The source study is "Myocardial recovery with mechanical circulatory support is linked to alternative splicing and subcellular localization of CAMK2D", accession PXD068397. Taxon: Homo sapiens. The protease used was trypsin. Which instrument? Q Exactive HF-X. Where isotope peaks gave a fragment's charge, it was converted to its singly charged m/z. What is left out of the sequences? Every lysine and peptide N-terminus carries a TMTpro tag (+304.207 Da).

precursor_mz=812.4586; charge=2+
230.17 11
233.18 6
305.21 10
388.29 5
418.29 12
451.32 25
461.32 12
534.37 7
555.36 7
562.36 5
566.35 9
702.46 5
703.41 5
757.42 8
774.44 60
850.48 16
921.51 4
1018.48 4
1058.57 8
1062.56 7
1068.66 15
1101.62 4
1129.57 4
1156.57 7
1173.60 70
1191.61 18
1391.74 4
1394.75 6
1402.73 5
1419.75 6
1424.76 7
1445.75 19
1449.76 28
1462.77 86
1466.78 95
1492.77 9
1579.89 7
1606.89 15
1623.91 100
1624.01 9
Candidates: {"RTPDFHDK": "99%"}
Modified residues: only the fixed ones; Molecular formula: C60[13C]14H116N16[15N]4O20; Backbone bonds with an ion: 6 of 7; From protein: Cytochrome c oxidase subunit 7B, mitochondrial (COX7B, P24311); Protein positions: 29-36; Taxon: Homo sapiens; Observed mass: 1622.903 Da; Residues whose order the peaks leave open: P3-D4
Peaks accounted for: precursor (1623.91), b7 (1173.60), b4 (774.44), y1 (451.32), y4 (850.48), b1 (461.32), intact tag (305.21), y2 (566.35), b6 (1058.57), b4-NH3 (757.42), b7-NH3 (1156.57), y6 (1062.56), a2 (534.37), y3 (703.41), b2 (562.36), b5 (921.51)